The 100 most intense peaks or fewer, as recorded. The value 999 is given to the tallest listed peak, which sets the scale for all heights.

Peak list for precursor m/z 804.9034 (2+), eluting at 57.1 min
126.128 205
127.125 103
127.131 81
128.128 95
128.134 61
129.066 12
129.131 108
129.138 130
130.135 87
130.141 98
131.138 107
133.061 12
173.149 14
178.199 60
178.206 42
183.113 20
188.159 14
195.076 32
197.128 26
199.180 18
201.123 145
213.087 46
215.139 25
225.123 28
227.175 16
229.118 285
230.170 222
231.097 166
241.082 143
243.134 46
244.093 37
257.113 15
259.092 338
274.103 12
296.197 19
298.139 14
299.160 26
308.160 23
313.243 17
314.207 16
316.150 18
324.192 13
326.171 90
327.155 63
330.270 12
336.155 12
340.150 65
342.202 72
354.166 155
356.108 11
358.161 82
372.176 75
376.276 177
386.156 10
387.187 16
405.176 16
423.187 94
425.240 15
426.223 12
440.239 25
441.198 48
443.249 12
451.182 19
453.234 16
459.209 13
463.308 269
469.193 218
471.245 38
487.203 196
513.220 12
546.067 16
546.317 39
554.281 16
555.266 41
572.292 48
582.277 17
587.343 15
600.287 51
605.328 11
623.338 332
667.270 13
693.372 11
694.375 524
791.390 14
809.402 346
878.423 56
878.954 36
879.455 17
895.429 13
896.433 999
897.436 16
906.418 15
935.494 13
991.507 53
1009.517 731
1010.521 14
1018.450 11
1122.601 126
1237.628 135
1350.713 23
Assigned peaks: reporter ion at 126.128, reporter ion at 127.125, reporter ion at 127.131, reporter ion at 128.128, reporter ion at 128.134, reporter ion at 129.131, reporter ion at 129.138, reporter ion at 130.135, reporter ion at 130.141, reporter ion at 131.138, int. LS-H2O at 183.113, int. IL-CO at 199.180, int. LS at 201.123, int. EI-CO at 215.139, int. EI-H2O at 225.123, int. IL at 227.175, int. ID at 229.118, whole tag at 230.170, a2 at 231.097, b2-H2O at 241.082, int. EI at 243.134, b2 at 259.092, int. SDA at 274.103, int. ILS-H2O at 296.197, int. LSD-H2O at 298.139, int. ILS at 314.207, int. LSD at 316.150, int. EID-H2O at 340.150, int. IDI at 342.202, b3-H2O at 354.166, int. EID at 358.161, b3 at 372.176, y1 at 376.276, int. LSDA at 387.187, a4 at 459.209, y2 at 463.308, b4-H2O at 469.193, int. EIDI at 471.245, b4 at 487.203, a5 at 572.292, b5-H2O at 582.277, b5 at 600.287, y3-H2O at 605.328, y3 at 623.338, y4 at 694.375, y5-H2O at 791.390, y5 at 809.402, y6-H2O at 878.423, y6 at 896.433, y6 M+1 at 897.436, y7-H2O at 991.507, y7 at 1009.517, y7 M+1 at 1010.521, y8 at 1122.601, y9 at 1237.628, y10 at 1350.713
Matches:
1. EEIDILSDAC(+57.02)SK(+229.16), probability 99%
Modified residues: carbamidomethylation on C10 and a TMT 6/10/11-plex tag on K12
Formula: C64[13C]4H114N15[15N]O26S
Precursor error: +0.4 ppm
Matched intensity: 87%
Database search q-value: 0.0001
Neutral mass: 1607.792 Da
Stretches of unproven order: none

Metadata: Derived from Mus musculus. The sample: run type: fraction series; material: liver; genotype: Hlcs floxed; time: 24 h fasted; tmt mix: eGFP-injected control and iCre-injected Hlcs liver knockout; fraction: 7. Digestion was done with trypsin. Instrument: Orbitrap Fusion Lumos; fragmentation: HCD.